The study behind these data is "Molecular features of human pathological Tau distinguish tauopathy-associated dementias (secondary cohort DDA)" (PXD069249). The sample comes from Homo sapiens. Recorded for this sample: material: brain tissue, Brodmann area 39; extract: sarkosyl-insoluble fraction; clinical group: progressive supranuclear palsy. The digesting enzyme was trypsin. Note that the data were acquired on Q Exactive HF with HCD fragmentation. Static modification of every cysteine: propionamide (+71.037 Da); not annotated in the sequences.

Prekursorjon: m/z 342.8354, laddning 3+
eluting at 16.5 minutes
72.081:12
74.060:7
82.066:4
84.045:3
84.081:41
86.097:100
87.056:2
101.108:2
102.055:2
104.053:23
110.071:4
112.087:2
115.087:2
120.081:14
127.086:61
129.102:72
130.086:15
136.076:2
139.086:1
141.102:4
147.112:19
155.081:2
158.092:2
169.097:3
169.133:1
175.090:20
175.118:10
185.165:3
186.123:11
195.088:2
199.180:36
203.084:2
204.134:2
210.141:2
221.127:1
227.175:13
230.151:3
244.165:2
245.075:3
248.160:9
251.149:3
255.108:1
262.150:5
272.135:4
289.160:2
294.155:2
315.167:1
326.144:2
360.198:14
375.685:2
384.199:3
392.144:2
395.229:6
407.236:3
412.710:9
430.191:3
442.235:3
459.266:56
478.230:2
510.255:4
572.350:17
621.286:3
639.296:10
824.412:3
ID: AMGKEDFTK
Confidence: high, 99%
Molecular formula: C44H71N11O15S; Theoretical neutral mass: 1025.4852 Da; Intensity explained: 41%; Bond coverage: 8 of 8; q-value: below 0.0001; Source protein: Dihydropyrimidinase-related protein 5 (DPYSL5, Q9BPU6); Position in protein: 335-343; Residues the ladder does not order: none
Marked peaks: 147.112 is y_1 +K | 74.060 is y_1²⁺ | 248.160 is y_2 +T | 395.229 is y_3 +F | 510.255 is y_4 +D | 639.296 is y_5 +E | 384.199 is y_6²⁺ +K | 824.412 is y_7 +G | 412.710 is y_7²⁺ | 478.230 is y_8²⁺ +M | 203.084 is b_2 +AM | 129.102 is y_1-H2O | 130.086 is y_1-NH3 | 230.151 is y_2-H2O | 621.286 is y_5-H2O | 375.685 is y_6-NH3²⁺ | 175.090 is a_2 | 315.167 is int(GKE) | 392.144 is int(EDF) | 430.191 is int(GKED) | 84.045 is Imm-E-H2O | 84.081 is Imm-K-NH3 | 101.108 is Imm-K | 102.055 is Imm-E | 104.053 is Imm-M | 120.081 is Imm-F